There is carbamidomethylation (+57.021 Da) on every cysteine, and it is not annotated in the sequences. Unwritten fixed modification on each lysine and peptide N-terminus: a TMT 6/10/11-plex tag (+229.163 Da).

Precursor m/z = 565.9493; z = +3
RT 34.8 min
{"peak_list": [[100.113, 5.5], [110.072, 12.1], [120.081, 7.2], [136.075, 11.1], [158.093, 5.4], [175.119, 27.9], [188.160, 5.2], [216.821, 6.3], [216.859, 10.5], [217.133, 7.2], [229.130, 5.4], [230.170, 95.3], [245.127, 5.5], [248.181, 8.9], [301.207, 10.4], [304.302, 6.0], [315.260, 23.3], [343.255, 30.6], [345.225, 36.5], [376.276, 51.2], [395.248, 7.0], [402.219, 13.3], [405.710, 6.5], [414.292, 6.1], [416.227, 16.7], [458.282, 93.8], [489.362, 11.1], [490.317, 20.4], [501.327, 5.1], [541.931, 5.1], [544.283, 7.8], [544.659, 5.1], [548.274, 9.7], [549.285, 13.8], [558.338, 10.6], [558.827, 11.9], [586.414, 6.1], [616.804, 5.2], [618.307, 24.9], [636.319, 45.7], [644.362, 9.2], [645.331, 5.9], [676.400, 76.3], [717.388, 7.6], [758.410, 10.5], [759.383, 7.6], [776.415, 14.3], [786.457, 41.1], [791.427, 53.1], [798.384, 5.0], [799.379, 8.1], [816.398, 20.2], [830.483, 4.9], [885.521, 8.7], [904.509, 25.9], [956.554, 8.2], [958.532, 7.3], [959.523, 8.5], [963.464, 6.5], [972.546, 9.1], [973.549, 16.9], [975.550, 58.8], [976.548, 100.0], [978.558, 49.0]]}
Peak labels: 175.12: y1, 416.23: y4, 544.28: y5, 645.33: y6, 759.38: y7, 816.40: y8, 963.46: y9, 402.22: b2, 549.29: b3, 636.32: b4, 158.09: y1-17, 245.13: y2-17, 798.38: y8-18, 799.38: y8-17, 618.31: b4-18, 120.08: Imm-F, 230.17: tag ion
Assignment: GDFSPFGNTQGPSR
Match confidence: almost certain, 99%
Formula: C71[13C]4H111N20[15N]O24; Theoretical neutral mass: 1694.8215 Da; Explained intensity: 25%; Bond coverage: 10 of 13; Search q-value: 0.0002; Measured neutral mass: 1694.826 Da; Order not shown by the fragments: G1-D2, G11-S13
Likely co-fragmented peptide: ALSLGDVAR/2 at m/z 565.84, with 345.23: y3, 414.29: b2, 501.33: b3, 717.39: y7, 786.46: b6, 885.52: b7

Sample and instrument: Sample: Rattus norvegicus. The sample: material: adenohypophysis; multiplexed conditions: negative control and GnRH (gonadorelin) treated. The proteins had been digested by trypsin. How were the spectra acquired? On Q Exactive HF, using HCD.